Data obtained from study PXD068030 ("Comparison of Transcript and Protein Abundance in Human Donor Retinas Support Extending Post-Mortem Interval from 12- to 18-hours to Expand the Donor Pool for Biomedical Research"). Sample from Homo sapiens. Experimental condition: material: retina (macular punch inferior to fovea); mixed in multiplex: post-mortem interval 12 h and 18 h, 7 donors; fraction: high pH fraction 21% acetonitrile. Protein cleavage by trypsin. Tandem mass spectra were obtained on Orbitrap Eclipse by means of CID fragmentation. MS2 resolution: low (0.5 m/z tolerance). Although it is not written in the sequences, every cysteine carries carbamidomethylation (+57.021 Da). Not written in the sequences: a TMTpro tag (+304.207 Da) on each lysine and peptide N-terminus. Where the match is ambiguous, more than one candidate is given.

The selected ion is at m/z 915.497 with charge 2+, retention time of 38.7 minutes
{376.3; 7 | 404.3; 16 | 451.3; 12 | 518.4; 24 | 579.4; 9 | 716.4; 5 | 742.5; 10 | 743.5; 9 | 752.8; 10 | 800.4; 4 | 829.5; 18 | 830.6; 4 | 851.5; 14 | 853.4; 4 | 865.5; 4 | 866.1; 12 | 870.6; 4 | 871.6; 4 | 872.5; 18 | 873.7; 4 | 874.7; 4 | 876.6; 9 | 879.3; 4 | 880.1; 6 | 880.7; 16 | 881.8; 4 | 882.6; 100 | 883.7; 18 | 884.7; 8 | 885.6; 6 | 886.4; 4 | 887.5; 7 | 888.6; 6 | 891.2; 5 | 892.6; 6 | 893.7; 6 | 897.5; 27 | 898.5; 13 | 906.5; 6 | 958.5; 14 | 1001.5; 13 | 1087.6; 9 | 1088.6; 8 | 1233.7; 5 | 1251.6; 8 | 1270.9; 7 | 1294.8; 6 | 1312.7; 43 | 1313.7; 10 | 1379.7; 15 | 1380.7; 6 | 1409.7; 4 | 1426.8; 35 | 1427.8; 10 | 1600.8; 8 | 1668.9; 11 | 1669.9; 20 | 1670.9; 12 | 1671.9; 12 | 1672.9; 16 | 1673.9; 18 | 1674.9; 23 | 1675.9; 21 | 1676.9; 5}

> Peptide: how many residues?
Length: 10 residues.

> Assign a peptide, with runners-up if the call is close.
- VNPQEESYQK, 0.99

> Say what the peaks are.
mz,ion
376.3,a1
404.3,b1
451.3,y1
518.4,b2
579.4,y2
742.5,y3
743.5,b4
829.5,y4
830.6,y4 iso1
872.5,b5
906.5,parent-H2O 2+
958.5,y5
1001.5,b6
1087.6,y6
1088.6,b7
1233.7,b8-H2O
1251.6,b8
1294.8,y8-H2O
1312.7,y8
1313.7,y8 iso1
1379.7,b9
1380.7,b9 iso1
1409.7,y9-NH3
1426.8,y9
1427.8,y9 iso1

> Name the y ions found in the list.
y1, y2, y3, y4, y5, y6, y8 and y9.

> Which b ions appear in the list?
b1, b2, b4, b5, b6, b7, b8 and b9.